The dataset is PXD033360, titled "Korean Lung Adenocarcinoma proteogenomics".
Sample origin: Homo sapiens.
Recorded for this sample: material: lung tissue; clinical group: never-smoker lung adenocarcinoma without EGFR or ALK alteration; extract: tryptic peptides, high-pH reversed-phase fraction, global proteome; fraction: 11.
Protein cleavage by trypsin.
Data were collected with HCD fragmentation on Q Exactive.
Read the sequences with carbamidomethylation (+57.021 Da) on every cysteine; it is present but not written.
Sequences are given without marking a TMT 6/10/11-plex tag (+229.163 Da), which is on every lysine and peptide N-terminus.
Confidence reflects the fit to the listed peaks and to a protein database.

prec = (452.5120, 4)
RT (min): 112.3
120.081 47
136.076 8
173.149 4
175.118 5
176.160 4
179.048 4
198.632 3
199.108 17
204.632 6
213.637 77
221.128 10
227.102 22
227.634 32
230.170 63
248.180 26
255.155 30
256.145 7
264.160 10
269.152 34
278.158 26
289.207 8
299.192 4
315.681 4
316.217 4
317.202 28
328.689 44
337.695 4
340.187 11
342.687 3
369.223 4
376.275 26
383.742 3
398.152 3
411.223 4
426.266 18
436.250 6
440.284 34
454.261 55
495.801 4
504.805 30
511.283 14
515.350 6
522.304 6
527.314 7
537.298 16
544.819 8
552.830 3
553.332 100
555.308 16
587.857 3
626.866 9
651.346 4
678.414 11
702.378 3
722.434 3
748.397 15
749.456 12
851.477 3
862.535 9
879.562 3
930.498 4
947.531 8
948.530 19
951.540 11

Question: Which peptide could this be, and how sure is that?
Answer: SHTFPELAYRK
Confidence in the match: 99%

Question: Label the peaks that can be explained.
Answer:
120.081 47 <immonium F>
136.076 8 <immonium Y>
173.149 4 <?>
175.118 5 <?>
176.160 4 <?>
179.048 4 <?>
198.632 3 <?>
199.108 17 <PE-CO internal>
204.632 6 <?>
213.637 77 <?>
221.128 10 <?>
227.102 22 <PE internal>
227.634 32 <b2 2+>
230.170 63 <cleaved tag>
248.180 26 <?>
255.155 30 <?>
256.145 7 <?>
264.160 10 <?>
269.152 34 <b3-H2O 2+>
278.158 26 <b3 2+>
289.207 8 <a1>
299.192 4 <?>
315.681 4 <?>
316.217 4 <?>
317.202 28 <b1>
328.689 44 <?>
337.695 4 <?>
340.187 11 <PEL internal>
342.687 3 <b4-H2O 2+>
369.223 4 <y7 3+>
376.275 26 <y1>
383.742 3 <y4 2+>
398.152 3 <?>
411.223 4 <PELA internal>
426.266 18 <a2>
436.250 6 <b2-H2O>
440.284 34 <y5 2+>
454.261 55 <b2>
495.801 4 <y6-H2O 2+>
504.805 30 <y6 2+>
511.283 14 <?>
515.350 6 <y2-NH3>
522.304 6 <?>
527.314 7 <a3>
537.298 16 <b3-H2O>
544.819 8 <y7-NH3 2+>
552.830 3 <?>
553.332 100 <y7 2+>
555.308 16 <b3>
587.857 3 <?>
626.866 9 <y8 2+>
651.346 4 <?>
678.414 11 <y3-NH3>
702.378 3 <b4>
722.434 3 <?>
748.397 15 <?>
749.456 12 <y4-NH3>
851.477 3 <?>
862.535 9 <y5-NH3>
879.562 3 <y5>
930.498 4 <?>
947.531 8 <?>
948.530 19 <?>
951.540 11 <?>

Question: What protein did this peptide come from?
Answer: Phenylalanine--tRNA ligase beta subunit (FARSB, Q9NSD9), residues 296 to 306.

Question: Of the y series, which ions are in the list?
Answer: y1, y4, y5, y6, y7 and y8.